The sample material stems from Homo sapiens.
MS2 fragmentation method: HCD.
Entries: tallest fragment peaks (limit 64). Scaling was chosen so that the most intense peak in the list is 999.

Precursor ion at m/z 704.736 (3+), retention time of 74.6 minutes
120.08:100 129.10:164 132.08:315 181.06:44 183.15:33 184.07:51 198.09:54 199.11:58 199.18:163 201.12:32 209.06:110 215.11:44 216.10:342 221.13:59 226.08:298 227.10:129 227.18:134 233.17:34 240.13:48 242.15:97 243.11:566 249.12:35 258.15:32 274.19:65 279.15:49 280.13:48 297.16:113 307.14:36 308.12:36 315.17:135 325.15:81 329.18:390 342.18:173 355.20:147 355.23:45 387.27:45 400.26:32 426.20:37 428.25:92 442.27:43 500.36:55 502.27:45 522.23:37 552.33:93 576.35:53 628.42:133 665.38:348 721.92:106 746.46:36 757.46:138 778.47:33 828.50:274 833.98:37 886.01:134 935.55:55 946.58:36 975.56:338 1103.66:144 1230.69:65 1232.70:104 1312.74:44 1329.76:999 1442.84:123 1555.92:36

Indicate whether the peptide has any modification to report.
Nope.

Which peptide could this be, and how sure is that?
NQVSQLLPEKFAEQLIRV
Certainty: confident, 99%
Alternative assignments: none

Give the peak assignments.
1329.76 [y(11)], 243.11 [b(2)], 329.18 [SQL internal], 665.38 [y(11) 2+], 216.10 [SQ internal], 975.56 [y(8)], 226.08 [b(2)-NH3], 828.50 [y(7)], 342.18 [b(3)], 199.18 [LL-CO internal], 355.20 [PEK internal], 1103.66 [y(9)], 757.46 [y(6)], 315.17 [QVS internal], 227.18 [LL internal], 886.01 [y(15) 2+], 628.42 [y(5)], 227.10 [PE internal], 1442.84 [y(12)], 297.16 [QVS-H2O internal], 721.92 [y(12) 2+], 1232.70 [y(10)], 120.08 [F immonium], 242.15 [QL internal], 552.33 [y(9) 2+], 428.25 [VSQL internal], 325.15 [b(3)-NH3], 274.19 [y(2)], 199.11 [PE-CO internal], 500.36 [y(4)], 935.55 [y(16) 2+], 198.09 [SQ-H2O internal], 240.13 [EK-H2O internal], 355.23 [QLL internal], 502.27 [PEKF internal], 387.27 [y(3)], 215.11 [a(2)], 1312.74 [y(11)-NH3], 442.27 [SQLL internal], 833.98 [y(14)-NH3 2+], 1555.92 [y(13)], 778.47 [y(13) 2+], 258.15 [EK internal]